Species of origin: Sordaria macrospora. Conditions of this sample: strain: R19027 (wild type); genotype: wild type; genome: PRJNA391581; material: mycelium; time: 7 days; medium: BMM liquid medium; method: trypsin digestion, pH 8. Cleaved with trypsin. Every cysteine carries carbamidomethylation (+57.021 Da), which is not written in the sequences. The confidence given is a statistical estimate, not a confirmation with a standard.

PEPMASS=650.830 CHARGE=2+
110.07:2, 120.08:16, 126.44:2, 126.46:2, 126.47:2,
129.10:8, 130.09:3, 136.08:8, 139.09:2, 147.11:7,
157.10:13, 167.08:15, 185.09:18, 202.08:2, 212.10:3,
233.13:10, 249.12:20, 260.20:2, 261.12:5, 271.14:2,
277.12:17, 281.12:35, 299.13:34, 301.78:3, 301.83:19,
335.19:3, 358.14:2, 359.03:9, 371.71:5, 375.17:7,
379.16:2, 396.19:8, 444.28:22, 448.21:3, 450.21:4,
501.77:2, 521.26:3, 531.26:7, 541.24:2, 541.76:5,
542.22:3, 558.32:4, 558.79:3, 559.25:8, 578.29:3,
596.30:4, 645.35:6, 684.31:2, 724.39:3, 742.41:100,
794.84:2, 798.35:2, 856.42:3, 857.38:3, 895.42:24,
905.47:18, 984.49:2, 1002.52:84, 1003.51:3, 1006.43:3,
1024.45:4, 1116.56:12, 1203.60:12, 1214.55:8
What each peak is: y1 at 147.11 | y2 at 260.20 | y4 at 444.28 | y5 at 558.32 | y6 at 645.35 | y7 at 742.41 | y7^2+ at 371.71 | y8 at 905.47 | y9 at 1002.52 | y9^2+ at 501.77 | y10 at 1116.56 | y10^2+ at 558.79 | y11 at 1203.60 | b2 at 185.09 | b3 at 299.13 | b4 at 396.19 | b5 at 559.25 | b8 at 857.38 | y1-18 at 129.10 | y1-17 at 130.09 | y7-18 at 724.39 | b2-18 at 167.08 | b3-18 at 281.12 | b4-17 at 379.16 | b5-18 at 541.24 | b5-17 at 542.22 | a2 at 157.10 | a3 at 271.14 | a5 at 531.26 | internal SN at 202.08 | internal NP at 212.10 | internal PY-28 at 233.13 | internal PY at 261.12 | internal NPY at 375.17 | internal PSNPSL at 596.30 | Y immonium at 136.08
Sequence: PSNPYPSNPSLK
Confidence: almost certain, 99%
Matched intensity: 74%
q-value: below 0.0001
Source protein: Uncharacterized protein (SMACR_00557, A0A8S9A5M3)
Position in protein: 70-81
Residues whose order the peaks leave open: P9-S10